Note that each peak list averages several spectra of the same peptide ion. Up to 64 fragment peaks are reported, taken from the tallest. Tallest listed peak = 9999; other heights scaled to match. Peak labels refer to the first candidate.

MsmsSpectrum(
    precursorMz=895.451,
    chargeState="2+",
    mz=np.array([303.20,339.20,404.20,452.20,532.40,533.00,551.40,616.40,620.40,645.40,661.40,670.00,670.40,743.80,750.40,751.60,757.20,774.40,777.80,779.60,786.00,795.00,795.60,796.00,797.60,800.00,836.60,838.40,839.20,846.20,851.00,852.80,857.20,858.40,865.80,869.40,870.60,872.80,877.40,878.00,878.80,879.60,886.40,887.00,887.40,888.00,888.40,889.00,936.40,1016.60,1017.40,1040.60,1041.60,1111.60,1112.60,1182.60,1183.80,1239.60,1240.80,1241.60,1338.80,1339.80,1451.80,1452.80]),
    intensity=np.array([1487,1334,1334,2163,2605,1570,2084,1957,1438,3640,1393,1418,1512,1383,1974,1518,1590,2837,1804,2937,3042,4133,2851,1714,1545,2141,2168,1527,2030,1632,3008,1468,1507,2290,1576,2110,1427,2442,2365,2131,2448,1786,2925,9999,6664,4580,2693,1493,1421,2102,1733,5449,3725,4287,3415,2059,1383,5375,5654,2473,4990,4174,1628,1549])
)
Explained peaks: 404.20 y3 +QTR, 532.40 y4 +Q, 645.40 y5 +L, 774.40 y6 +E, 1040.60 y8 +HE, 1111.60 y9 +A, 1182.60 y10 +A, 1239.60 y11 +G, 620.40 y11++, 1338.80 y12 +V, 670.00 y12++, 1451.80 y13 +L, 795.00 y14++ +H, 838.40 y15++ +S, 339.20 b3 +NSH, 452.20 b4 +L, 551.40 b5 +V, 750.40 b8 +GAA, 887.40 b9 +H, 1016.60 b10 +E, 661.40 b7-H2O, 869.40 b9-H2O, 870.60 b9-H2O isotope, 1017.40 b10 isotope, 1041.60 y8 isotope, 1112.60 y9 isotope, 1339.80 y12 isotope, 1452.80 y13 isotope
Sequence: NSHLVGAAHEELQQTR
Chance of being right: 0.99
PTMs: none; Molecular formula: C74H120N26O26; Explained intensity: 48%; Residues whose order the peaks leave open: Q14-R16

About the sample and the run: The sample is from Danio rerio. For these spectra the fragmentation method was CID. Expect fragment mass errors of up to 0.5 m/z.